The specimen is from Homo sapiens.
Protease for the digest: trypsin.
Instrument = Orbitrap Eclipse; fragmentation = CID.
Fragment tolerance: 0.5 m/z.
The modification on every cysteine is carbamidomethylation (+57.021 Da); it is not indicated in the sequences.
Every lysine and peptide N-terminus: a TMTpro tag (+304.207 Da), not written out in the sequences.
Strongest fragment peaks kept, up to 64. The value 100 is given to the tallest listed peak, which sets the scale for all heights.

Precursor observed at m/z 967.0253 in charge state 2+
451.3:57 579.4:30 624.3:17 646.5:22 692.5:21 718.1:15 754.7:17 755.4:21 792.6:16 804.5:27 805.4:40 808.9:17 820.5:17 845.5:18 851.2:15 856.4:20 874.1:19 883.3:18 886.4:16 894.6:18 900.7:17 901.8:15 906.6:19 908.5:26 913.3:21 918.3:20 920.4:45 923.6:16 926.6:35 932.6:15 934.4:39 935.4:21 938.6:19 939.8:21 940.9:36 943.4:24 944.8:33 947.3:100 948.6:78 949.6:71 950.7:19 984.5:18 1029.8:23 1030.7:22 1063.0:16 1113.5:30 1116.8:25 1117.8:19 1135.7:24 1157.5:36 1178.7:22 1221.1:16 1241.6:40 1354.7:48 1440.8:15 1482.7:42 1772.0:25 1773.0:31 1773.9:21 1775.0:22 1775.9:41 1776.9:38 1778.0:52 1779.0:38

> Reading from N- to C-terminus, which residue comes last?
K, that is, lysine.

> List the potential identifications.
- STMMTQEQIQK (prob. 0.99)

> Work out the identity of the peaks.
451.3 y1+, 579.4 y2+, 624.3 b3+, 646.5 y8-H2O++, 692.5 y3+, 755.4 b4+, 820.5 y4+, 856.4 b5+, 932.6 y5-NH3+, 949.6 y5+, 950.7 y5+ 13C, 984.5 b6+, 1113.5 b7+, 1178.7 y7+, 1241.6 b8+, 1354.7 b9+, 1440.8 y9+, 1482.7 b10+

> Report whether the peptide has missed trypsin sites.
None present.

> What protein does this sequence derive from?
Unconventional myosin-VI (MYO6, Q9UM54), residues 887 to 897.